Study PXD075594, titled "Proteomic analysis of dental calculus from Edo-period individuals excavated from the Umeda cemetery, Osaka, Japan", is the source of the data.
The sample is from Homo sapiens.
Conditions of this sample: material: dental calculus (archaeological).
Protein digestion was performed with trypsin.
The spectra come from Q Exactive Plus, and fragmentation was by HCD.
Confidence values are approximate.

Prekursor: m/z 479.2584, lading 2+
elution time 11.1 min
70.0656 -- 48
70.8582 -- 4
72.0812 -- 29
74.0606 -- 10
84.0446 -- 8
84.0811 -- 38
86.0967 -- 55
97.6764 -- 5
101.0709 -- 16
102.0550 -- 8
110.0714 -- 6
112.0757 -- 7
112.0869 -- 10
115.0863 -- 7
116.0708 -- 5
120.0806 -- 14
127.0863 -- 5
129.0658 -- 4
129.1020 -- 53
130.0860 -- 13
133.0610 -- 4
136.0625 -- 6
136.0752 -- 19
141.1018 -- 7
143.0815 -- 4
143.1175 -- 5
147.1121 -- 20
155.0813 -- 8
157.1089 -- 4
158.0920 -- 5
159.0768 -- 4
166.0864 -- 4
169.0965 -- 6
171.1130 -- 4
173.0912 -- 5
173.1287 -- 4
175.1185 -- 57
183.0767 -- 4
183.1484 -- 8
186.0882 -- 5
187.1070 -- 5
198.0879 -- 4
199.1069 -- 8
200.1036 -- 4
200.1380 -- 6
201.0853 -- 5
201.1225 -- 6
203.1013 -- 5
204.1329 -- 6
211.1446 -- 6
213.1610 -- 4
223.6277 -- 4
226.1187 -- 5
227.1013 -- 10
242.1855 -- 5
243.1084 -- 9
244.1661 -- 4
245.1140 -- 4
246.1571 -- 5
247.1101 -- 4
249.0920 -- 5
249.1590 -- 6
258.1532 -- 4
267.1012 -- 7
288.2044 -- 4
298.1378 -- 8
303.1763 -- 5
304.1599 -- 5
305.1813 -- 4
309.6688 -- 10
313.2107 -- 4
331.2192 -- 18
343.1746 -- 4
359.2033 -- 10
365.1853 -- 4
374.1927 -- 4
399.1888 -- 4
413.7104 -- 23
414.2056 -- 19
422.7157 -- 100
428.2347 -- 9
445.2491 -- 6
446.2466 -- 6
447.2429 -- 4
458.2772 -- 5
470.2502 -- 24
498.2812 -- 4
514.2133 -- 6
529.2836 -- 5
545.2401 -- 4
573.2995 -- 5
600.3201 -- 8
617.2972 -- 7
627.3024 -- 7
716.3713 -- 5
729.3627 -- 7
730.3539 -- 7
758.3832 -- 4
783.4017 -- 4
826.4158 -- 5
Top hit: IPEATN[Deamidated]RR - 75%
Peak assignments:
  70.0656 imm. P
  74.0606 imm. T
  84.0446 imm. E-H2O
  86.0967 imm. L/I
  102.0550 imm. E
  112.0869 imm. R-NH3
  155.0813 int AT-H2O
  157.1089 y1-H2O
  158.0920 y1-NH3
  173.0912 int AT
  175.1185 y1
  183.0767 int EA-H2O
  183.1484 a2
  199.1069 int PE-CO
  201.0853 int EA
  211.1446 b2
  227.1013 int PE
  298.1378 int PEA
  309.6688 y5++
  313.2107 y2-H2O
  331.2192 y2
  365.1853 y6-H2O++
  374.1927 y6++
  399.1888 int PEAT
  413.7104 y7-H2O++
  414.2056 y7-NH3++
  422.7157 y7++
  428.2347 y3-H2O
  446.2466 y3
  470.2502 precursor-H2O++
  514.2133 int PEATN[Deamidated]
  529.2836 y4-H2O
  600.3201 y5-H2O
  627.3024 b6
  729.3627 y6-H2O
  730.3539 y6-NH3
  783.4017 b7
  826.4158 y7-H2O